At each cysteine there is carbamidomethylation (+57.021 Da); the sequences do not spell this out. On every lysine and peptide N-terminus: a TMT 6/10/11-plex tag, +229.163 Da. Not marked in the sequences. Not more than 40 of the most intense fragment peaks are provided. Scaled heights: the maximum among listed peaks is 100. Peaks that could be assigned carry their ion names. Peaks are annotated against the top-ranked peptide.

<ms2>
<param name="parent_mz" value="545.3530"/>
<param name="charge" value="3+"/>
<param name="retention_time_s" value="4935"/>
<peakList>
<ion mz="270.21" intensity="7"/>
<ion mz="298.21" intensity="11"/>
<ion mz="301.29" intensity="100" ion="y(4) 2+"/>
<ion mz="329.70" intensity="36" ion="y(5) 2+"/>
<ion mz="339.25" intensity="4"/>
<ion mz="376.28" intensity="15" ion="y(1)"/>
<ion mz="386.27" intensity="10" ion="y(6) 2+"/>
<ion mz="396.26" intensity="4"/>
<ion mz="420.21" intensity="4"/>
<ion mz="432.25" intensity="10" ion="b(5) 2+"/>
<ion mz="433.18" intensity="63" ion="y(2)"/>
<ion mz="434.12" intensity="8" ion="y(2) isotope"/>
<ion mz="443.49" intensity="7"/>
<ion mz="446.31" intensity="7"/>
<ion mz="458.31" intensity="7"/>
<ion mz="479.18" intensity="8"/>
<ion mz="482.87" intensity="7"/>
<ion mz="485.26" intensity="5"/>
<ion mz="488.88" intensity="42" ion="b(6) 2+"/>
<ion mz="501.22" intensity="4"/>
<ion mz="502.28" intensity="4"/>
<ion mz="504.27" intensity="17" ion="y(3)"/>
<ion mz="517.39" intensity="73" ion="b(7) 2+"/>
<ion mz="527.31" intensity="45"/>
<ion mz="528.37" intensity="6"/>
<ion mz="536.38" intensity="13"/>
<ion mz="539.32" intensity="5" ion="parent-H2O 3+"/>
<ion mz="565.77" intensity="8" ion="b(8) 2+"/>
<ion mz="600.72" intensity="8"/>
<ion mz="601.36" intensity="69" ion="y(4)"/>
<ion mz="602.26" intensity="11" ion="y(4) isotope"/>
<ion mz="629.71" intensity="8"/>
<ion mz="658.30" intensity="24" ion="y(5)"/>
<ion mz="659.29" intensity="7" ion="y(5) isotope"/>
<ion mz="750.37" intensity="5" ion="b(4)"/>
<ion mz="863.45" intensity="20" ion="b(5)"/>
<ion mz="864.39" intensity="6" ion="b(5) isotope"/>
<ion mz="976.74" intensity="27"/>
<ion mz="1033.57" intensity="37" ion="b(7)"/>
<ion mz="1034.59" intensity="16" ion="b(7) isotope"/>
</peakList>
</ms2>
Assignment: FLFLLLGPAGK
How sure: very strong, 99%
PTMs: only the fixed ones; Elemental formula: C76[13C]8H134N14[15N]2O16; Calculated mass: 1633.0373 Da; Intensity explained: 76%; Bonds covered: 7 of 10; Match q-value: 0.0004; Protein match: Sodium bicarbonate cotransporter 3 (SLC4A7, Q9Y6M7); Residues: 467-477; Species: Homo sapiens

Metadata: The material is from Homo sapiens. Experimental condition: material: cells (streptavidin-enriched proximity-labeled proteins); genotype: doxycycline-inducible AT1R-APEX overexpression; extract: biotin-streptavidin enrichment; method: TMT multiplexed labeling, Orbitrap. Cleavage enzyme: trypsin. Fragmentation used: CID. Fragment m/z values are accurate only to about 0.5.